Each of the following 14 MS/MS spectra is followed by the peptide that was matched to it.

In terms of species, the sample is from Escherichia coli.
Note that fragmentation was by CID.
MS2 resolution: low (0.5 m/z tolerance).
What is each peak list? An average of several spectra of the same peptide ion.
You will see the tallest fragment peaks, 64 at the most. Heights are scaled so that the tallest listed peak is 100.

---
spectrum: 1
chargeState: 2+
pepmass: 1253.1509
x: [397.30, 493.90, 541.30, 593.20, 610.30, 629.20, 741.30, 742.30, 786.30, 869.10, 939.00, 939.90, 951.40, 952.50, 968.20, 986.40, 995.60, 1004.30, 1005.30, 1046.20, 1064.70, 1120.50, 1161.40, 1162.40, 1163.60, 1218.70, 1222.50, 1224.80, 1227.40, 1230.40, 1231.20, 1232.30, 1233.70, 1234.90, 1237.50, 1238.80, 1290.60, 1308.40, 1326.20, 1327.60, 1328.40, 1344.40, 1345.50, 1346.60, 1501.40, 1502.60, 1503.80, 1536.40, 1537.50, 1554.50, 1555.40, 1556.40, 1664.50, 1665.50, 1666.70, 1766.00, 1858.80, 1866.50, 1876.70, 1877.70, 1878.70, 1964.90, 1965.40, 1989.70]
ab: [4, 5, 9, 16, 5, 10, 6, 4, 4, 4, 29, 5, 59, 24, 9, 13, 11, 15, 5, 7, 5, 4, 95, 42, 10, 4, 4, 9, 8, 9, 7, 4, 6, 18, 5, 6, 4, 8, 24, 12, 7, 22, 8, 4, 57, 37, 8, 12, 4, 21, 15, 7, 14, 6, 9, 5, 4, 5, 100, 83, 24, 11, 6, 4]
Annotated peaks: y4 = 541.30 | b6 = 629.20 | y6 = 741.30 | y6 13C = 742.30 | y17^2 = 939.00 | y8 = 951.40 | y8 13C = 952.50 | b9-H2O or y18-H2O^2 = 986.40 | y18^2 = 995.60 | b9 = 1004.30 | b9 13C = 1005.30 | y10 = 1161.40 | y10 13C = 1162.40 | b12-H2O = 1227.40 | b13 = 1344.40 | b13 13C = 1345.50 | y14 = 1501.40 | y14 13C = 1502.60 | b15-H2O = 1536.40 | b15-H2O 13C = 1537.50 | b15 = 1554.50 | b15 13C = 1555.40 | y15 = 1664.50 | y15 13C = 1665.50 | y17-H2O = 1858.80 | y17 = 1876.70 | y17 13C = 1877.70 | b19 = 1964.90 | y18 = 1989.70
Matches:
- DVTVTLPDYPGSVPIPLTVYC[Carbamidomethyl]AK: good, 90%

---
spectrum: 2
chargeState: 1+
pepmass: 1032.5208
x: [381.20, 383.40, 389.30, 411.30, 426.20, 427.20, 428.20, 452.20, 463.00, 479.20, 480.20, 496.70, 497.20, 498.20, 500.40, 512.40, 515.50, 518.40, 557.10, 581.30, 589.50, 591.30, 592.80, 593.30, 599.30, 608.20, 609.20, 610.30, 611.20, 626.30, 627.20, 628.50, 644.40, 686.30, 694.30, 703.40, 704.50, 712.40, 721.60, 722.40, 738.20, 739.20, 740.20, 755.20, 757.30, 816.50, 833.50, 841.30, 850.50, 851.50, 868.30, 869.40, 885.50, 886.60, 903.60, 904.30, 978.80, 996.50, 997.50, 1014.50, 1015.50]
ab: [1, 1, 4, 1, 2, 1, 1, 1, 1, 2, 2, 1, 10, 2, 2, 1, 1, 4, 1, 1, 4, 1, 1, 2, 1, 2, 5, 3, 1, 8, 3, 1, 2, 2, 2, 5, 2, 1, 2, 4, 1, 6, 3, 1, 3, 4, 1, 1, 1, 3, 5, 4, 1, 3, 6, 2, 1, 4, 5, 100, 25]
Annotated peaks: b5-H2O = 497.20 | b5-H2O 13C = 498.20 | y4 = 518.40 | b6-H2O = 626.30 | b6-H2O 13C = 627.20 | y6 = 703.40 | y6 13C = 704.50 | y7 = 816.50 | y8 = 903.60 | parent-H2O = 1014.50
Matches:
- ESLNAELEK: firm, 99%

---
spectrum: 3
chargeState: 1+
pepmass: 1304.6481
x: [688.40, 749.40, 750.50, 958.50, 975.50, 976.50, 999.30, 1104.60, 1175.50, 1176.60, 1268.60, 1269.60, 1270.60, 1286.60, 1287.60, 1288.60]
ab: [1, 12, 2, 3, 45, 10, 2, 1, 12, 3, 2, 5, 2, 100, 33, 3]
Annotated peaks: y6 = 749.40 | y6 13C = 750.50 | y8 = 975.50 | y8 13C = 976.50 | b9-H2O = 999.30 | y10 = 1175.50 | y10 13C = 1176.60 | parent-H2O = 1286.60
Matches:
- EAEPEIYNAIR: good, 90%

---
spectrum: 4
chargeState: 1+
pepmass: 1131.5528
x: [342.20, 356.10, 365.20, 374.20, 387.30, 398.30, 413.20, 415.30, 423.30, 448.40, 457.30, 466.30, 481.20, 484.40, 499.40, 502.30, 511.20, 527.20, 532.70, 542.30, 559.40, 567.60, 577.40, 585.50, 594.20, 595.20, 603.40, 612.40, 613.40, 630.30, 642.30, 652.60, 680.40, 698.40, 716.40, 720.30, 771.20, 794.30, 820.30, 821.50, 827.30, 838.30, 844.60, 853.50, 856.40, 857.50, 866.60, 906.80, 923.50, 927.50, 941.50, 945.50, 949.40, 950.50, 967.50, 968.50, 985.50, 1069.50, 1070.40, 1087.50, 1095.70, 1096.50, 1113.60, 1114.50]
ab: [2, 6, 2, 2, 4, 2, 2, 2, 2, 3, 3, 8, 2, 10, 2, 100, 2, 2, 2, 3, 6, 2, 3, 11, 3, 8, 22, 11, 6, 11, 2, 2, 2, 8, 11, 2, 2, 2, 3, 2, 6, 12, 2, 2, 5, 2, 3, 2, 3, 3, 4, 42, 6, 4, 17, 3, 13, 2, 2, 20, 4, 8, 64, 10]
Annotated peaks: y4 = 502.30 | y5 = 603.40 | b6-H2O = 612.40 | b6 = 630.30 | y6 = 716.40 | b8-H2O = 838.30 | y8 = 945.50 | b9-H2O = 967.50 | b9-H2O 13C = 968.50 | b9 = 985.50 | parent-H2O = 1113.60
Matches:
- GETQLTPEEK: firm, 99%

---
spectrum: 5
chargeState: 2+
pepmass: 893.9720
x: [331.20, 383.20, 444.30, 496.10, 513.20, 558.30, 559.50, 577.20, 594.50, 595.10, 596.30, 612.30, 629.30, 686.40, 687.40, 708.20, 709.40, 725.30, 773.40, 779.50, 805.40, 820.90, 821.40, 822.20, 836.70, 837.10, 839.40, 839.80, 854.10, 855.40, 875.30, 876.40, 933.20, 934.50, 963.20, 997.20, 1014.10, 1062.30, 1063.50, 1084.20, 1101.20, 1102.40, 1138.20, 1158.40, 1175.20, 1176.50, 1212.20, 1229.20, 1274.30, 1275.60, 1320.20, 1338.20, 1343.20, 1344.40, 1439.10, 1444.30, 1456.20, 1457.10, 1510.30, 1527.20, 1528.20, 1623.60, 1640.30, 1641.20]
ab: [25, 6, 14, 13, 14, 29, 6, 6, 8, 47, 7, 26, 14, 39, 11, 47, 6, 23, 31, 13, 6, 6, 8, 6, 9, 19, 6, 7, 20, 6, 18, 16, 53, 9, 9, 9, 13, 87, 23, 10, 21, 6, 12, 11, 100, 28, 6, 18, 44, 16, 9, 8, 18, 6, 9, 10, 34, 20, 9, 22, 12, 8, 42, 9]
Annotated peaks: y3 = 331.20 | y4 = 444.30 | b5-NH3 = 496.10 | b5 = 513.20 | y5 = 558.30 | b6-NH3 = 595.10 | b6 or y6-NH3 = 612.30 | y6 = 629.30 | y7 = 686.40 | y7 13C = 687.40 | b7-NH3 = 708.20 | b7 = 725.30 | y8 = 773.40 | y15^2 = 779.50 | b8-NH3 = 837.10 | b8 = 854.10 | y9 = 933.20 | b9-NH3 = 997.20 | b9 = 1014.10 | y10 = 1062.30 | y10 13C = 1063.50 | b10-NH3 = 1084.20 | b10 = 1101.20 | b11 = 1158.40 | y11 = 1175.20 | b12-NH3 = 1212.20 | b12 = 1229.20 | y12 = 1274.30 | b13 = 1343.20 | b16-NH3 = 1623.60
Matches:
- DNLGLVIEC[Carbamidomethyl]SGANIALK: firm, 99%

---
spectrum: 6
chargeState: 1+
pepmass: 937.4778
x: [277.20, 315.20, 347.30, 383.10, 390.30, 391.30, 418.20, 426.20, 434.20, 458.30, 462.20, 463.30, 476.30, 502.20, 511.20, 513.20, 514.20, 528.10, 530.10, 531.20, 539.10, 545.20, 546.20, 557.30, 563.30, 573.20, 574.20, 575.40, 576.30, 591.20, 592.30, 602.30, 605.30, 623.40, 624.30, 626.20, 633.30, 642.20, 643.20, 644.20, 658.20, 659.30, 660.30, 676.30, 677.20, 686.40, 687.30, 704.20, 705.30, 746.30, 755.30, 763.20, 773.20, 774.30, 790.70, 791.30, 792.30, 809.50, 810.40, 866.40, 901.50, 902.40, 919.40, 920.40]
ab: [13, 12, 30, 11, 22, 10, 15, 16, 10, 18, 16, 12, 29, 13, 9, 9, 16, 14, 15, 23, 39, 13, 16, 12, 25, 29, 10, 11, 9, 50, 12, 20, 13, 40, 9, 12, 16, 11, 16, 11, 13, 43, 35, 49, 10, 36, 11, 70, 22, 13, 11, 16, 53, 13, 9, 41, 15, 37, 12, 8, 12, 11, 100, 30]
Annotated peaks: b3 = 315.20 | y3 = 347.30 | a4 = 434.20 | y4-H2O = 458.30 | b4 = 462.20 | y4 = 476.30 | a5 = 563.30 | b5-H2O = 573.20 | b5-H2O 13C = 574.20 | b5 = 591.20 | b5 13C = 592.30 | y5-H2O = 605.30 | y5 = 623.40 | y5 13C = 624.30 | a6 = 676.30 | b6-H2O = 686.40 | b6-H2O 13C = 687.30 | b6 = 704.20 | b6 13C = 705.30 | b7-H2O = 773.20 | b7-H2O 13C = 774.30 | b7 = 791.30 | b7 13C = 792.30 | y6 = 809.50 | y6 13C = 810.40 | y7 = 866.40 | parent-H2O = 919.40
Matches:
- AGWFELSK: firm, 99%

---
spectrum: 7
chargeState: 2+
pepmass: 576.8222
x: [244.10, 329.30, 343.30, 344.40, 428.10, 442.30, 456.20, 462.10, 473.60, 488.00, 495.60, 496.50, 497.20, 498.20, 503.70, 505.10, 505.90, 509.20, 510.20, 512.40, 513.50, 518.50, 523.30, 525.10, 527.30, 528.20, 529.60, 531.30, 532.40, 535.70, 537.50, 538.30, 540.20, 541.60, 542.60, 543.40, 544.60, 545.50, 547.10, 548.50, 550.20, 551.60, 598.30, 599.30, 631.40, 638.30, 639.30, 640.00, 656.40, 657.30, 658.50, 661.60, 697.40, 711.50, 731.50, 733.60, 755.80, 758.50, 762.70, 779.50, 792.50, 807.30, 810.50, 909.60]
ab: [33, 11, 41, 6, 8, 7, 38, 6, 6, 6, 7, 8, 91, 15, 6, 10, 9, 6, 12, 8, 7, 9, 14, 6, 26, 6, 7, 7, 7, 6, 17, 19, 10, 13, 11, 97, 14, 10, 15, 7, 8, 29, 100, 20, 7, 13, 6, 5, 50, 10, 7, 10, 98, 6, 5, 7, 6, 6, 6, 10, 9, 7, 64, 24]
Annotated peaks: b2 = 244.10 | y3 = 329.30 | b3 = 343.30 | b4 = 456.20 | y5 = 497.20 | y5 13C = 498.20 | a5 = 527.30 | b5-NH3 = 538.30 | y6 = 598.30 | y6 13C = 599.30 | b6-H2O = 638.30 | b6 = 656.40 | b6 13C = 657.30 | y7 = 697.40 | y8-H2O = 792.50 | y8 = 810.50 | y9 = 909.60
Matches:
- DQVIVTPAPGR: firm, 99%

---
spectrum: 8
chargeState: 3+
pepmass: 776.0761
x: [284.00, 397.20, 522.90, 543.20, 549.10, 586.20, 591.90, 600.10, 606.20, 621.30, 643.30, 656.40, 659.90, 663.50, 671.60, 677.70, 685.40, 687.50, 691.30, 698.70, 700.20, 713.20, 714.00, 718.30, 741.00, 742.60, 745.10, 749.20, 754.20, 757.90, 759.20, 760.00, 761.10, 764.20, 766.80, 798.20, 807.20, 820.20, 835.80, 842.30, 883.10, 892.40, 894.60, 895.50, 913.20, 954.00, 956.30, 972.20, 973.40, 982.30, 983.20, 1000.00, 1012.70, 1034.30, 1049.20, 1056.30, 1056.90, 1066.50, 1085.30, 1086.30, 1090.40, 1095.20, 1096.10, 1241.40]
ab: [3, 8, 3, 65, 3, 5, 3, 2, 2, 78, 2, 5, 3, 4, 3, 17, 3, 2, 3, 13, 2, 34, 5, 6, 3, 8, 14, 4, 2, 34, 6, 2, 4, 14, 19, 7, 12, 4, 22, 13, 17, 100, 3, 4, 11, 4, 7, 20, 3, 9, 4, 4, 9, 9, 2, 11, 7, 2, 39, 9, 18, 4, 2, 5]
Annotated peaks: b3-H2O = 284.00 | y5 = 543.20 | b6 = 600.10 | y13^2 = 621.30 | y6 = 656.40 | y14^2 = 677.70 | b15-H2O^2 or b15-NH3^2 = 698.70 | y7 = 713.20 | b17^2 = 807.20 | y17^2 = 820.20 | b18^2 = 835.80 | y8 = 842.30 | y19^2 or b19^2 = 892.40 | y9 = 913.20 | y20^2 = 956.30 | b10 = 972.20 | y10-H2O = 982.30 | y10-H2O 13C = 983.20 | y21^2 = 1012.70 | b22^2 = 1034.30 | y22^2 = 1056.30 | b11 = 1085.30 | b11 13C = 1086.30 | b23^2 = 1090.40 | y13 = 1241.40
Matches:
- DVSLQGSTLALPGSSAEGLPGEIK: firm, 99%

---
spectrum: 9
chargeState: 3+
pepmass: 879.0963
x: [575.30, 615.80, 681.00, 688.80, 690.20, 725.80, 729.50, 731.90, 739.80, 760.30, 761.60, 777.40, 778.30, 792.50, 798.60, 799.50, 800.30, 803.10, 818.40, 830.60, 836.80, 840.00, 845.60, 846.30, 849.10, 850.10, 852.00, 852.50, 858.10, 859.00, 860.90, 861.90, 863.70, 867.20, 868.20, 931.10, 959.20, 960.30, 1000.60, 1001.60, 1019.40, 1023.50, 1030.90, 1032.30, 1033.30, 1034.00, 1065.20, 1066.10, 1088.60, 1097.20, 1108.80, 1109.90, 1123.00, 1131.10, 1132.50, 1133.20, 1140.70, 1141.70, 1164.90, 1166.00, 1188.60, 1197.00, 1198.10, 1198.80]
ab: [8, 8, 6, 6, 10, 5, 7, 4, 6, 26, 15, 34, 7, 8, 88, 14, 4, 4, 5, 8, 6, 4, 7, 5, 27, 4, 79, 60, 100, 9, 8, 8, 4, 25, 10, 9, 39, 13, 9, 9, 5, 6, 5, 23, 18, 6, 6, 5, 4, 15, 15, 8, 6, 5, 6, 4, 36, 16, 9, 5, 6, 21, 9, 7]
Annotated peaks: y5 = 575.30 | y12^2 = 615.80 | y6 = 690.20 | b13^2 = 760.30 | y15^2 or y22^3 = 798.60 | y7 = 818.40 | y16^2 = 849.10 | y18^2 = 959.20 | y19^2 = 1032.30 | y20^2 = 1097.20 | b21^2 = 1123.00 | y21^2 = 1140.70 | y22^2 or b22^2 = 1197.00
Matches:
- EILSEM[Oxidation]GYTHVENAGGLKDIAM[Oxidation]PK: firm, 99%

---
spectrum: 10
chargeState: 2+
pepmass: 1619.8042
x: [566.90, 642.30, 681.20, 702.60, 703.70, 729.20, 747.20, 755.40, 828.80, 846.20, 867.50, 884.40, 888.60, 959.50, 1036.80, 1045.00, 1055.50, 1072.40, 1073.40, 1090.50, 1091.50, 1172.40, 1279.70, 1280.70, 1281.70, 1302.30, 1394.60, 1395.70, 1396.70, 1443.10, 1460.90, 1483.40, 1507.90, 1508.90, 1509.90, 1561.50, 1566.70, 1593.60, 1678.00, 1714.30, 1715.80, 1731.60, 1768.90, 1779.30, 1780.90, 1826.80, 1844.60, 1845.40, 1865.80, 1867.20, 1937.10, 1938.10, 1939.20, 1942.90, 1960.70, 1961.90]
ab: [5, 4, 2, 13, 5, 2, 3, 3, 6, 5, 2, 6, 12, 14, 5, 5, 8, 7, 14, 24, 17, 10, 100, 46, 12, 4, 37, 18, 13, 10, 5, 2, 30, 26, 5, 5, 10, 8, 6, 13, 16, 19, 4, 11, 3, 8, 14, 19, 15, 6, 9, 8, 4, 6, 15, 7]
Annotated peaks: y6 = 702.60 | y6 13C = 703.70 | b7-H2O = 729.20 | b7 = 747.20 | b8 = 846.20 | y8 = 888.60 | b9 = 959.50 | b10-H2O = 1072.40 | b10-NH3 = 1073.40 | b10 = 1090.50 | b10 13C = 1091.50 | y11 = 1279.70 | y11 13C = 1280.70 | y12 = 1394.60 | y12 13C = 1395.70 | y13 = 1507.90 | y13 13C = 1508.90 | b15 = 1561.50 | y15 = 1678.00 | b17 = 1731.60 | b18-H2O = 1826.80 | y17 = 1865.80 | y18 = 1937.10 | y18 13C = 1938.10 | b19-NH3 = 1942.90
Matches:
- GINESDMVLMPDASTAVIDPFFADSTLIIR: good, 90%

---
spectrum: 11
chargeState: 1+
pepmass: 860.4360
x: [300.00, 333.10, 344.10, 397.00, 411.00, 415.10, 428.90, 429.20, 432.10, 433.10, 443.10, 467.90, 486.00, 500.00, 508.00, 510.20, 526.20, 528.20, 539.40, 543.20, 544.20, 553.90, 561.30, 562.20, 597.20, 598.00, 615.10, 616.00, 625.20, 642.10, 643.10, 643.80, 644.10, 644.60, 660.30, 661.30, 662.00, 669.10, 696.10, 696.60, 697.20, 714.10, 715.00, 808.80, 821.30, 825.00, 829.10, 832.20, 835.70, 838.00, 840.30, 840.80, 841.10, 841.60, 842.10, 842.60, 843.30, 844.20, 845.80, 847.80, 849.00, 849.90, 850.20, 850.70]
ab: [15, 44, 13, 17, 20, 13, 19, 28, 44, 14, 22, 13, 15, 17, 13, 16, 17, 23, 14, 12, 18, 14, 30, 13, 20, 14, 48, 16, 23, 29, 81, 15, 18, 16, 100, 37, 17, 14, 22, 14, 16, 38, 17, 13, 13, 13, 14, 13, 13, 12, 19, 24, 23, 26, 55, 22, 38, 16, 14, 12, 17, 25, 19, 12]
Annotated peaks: b3 = 300.00 | y3 = 333.10 | b4 = 429.20 | y4 = 432.10 | y4 13C = 433.10 | b5-H2O = 510.20 | b5 = 528.20 | y5-H2O = 543.20 | y5 = 561.30 | y5 13C = 562.20 | a6 = 615.10 | b6-H2O = 625.20 | b6 = 643.10 | y6 = 660.30 | y6 13C = 661.30 | b7 = 714.10 | b7 13C = 715.00
Matches:
- AEVEVDAK: firm, 99%

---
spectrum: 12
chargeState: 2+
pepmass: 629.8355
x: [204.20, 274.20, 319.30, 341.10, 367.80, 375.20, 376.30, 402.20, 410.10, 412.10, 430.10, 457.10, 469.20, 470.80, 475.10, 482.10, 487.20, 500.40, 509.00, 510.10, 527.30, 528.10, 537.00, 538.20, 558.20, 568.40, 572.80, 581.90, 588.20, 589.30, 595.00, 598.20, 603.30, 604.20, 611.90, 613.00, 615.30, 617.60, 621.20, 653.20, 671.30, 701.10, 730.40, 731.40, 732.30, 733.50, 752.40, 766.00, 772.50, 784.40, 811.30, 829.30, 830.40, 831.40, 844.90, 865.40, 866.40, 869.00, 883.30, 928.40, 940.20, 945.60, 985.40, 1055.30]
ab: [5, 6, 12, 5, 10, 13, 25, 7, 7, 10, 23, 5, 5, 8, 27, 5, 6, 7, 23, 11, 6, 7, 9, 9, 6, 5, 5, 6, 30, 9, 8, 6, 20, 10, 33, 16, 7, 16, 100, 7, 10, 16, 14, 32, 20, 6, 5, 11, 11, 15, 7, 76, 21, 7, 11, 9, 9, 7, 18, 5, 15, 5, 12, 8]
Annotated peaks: a5 = 402.20 | b5-H2O = 412.10 | b5 = 430.10 | y5-H2O = 457.10 | b6-H2O = 469.20 | y5 = 475.10 | b6 = 487.20 | b7 = 558.20 | y6 = 588.20 | y6 13C = 589.30 | b8-H2O = 653.20 | b8 = 671.30 | b9 = 784.40 | y9-H2O = 811.30 | y9 = 829.30 | y9 13C = 830.40 | b10-H2O = 865.40 | b10 = 883.30 | y10 = 928.40 | y11 = 985.40 | b12 = 1055.30
Matches:
- DASGVGALIVGDGK: firm, 99%

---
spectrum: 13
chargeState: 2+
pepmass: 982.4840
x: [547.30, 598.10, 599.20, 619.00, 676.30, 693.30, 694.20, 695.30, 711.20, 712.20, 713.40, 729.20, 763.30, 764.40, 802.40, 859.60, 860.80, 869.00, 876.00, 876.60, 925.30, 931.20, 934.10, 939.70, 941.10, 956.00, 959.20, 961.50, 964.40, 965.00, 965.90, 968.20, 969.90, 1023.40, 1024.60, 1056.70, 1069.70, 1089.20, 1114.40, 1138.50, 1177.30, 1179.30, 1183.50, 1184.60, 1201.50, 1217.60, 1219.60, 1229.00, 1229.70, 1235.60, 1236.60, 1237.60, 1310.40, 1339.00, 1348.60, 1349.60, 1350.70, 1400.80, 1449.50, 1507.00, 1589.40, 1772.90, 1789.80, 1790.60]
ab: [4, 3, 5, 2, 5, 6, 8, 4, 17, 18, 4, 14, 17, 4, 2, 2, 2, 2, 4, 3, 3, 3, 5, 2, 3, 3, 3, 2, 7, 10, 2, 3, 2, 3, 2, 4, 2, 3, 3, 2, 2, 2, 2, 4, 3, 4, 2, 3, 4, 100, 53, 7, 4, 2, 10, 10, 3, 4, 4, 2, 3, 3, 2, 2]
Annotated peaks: y5 = 547.30 | b6-H2O = 598.10 | b6-NH3 = 599.20 | y6 = 676.30 | b7-H2O = 711.20 | b7-NH3 = 712.20 | b7 = 729.20 | y7 = 763.30 | y7 13C = 764.40 | y9 = 1023.40 | y9 13C = 1024.60 | y10 = 1138.50 | b11-H2O = 1183.50 | b11-NH3 = 1184.60 | b11 = 1201.50 | y11-H2O = 1217.60 | y11 = 1235.60 | y11 13C = 1236.60 | y12 = 1348.60 | y12 13C = 1349.60 | b17 = 1789.80
Matches:
- DIDNGTLPDFISETASIR: firm, 99%

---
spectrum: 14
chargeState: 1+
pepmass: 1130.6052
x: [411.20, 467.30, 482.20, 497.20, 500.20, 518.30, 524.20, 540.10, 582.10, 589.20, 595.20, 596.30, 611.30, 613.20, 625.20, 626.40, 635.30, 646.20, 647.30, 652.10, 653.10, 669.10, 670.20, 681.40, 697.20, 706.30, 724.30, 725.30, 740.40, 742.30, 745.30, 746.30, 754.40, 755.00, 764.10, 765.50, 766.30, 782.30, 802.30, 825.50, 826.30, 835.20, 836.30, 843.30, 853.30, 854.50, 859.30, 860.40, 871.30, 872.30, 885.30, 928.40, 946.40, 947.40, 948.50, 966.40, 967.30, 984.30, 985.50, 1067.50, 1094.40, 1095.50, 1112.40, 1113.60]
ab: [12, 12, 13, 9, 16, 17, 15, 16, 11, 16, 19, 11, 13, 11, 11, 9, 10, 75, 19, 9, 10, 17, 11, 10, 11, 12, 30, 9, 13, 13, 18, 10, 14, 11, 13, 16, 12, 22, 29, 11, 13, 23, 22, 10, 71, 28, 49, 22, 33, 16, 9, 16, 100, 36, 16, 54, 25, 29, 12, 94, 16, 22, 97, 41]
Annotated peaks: y4-H2O = 500.20 | b7-H2O = 524.20 | y5 = 589.20 | b8-H2O = 595.20 | b8 = 613.20 | y6 = 646.20 | y6 13C = 647.30 | b9-H2O = 724.30 | b9-H2O 13C = 725.30 | b9 = 742.30 | y7 = 745.30 | y7 13C = 746.30 | y8 = 802.30 | a10 = 843.30 | b10-H2O = 853.30 | y9 = 859.30 | y9 13C = 860.40 | b10 = 871.30 | b10 13C = 872.30 | y10-H2O = 928.40 | y10 = 946.40 | y10 13C = 947.40 | b11-H2O = 966.40 | b11-H2O 13C = 967.30 | b11 = 984.30 | parent-H2O = 1112.40
Matches:
- ALSGGVGAEELK: firm, 99%